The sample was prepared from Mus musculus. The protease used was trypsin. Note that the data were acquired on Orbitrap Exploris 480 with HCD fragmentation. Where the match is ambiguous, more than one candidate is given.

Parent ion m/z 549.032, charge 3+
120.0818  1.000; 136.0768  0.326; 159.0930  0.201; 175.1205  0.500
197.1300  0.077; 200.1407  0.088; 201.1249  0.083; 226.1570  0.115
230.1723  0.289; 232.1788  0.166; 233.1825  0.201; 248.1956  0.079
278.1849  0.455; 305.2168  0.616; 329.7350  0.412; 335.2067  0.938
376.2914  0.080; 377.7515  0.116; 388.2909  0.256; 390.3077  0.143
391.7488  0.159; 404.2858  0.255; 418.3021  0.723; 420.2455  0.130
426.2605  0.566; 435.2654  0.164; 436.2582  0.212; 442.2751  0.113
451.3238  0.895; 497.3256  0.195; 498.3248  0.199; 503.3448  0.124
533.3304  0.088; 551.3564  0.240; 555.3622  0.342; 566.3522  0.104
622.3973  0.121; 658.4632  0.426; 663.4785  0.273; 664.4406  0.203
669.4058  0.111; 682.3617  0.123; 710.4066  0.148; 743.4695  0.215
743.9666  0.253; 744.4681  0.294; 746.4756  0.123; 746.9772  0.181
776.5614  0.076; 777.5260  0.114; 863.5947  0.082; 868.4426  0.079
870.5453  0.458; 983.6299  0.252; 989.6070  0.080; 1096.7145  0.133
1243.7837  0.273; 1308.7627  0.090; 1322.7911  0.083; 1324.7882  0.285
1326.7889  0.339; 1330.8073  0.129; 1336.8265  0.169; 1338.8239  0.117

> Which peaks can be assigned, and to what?
b2++ (278.1849), cleaved tag (305.2168), b3++ (335.2067), a1 (390.3077), b4++ (391.7488), b1 (418.3021), b5-H2O++ (426.2605), b5++ (435.2654), y1 (451.3238), b2 (555.3622), y3 (663.4785), b3 (669.4058), y4 (776.5614), y5 (863.5947)

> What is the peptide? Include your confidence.
  (+304.21)-IHNLSILVK(+304.21) 0.99

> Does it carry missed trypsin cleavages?
None present.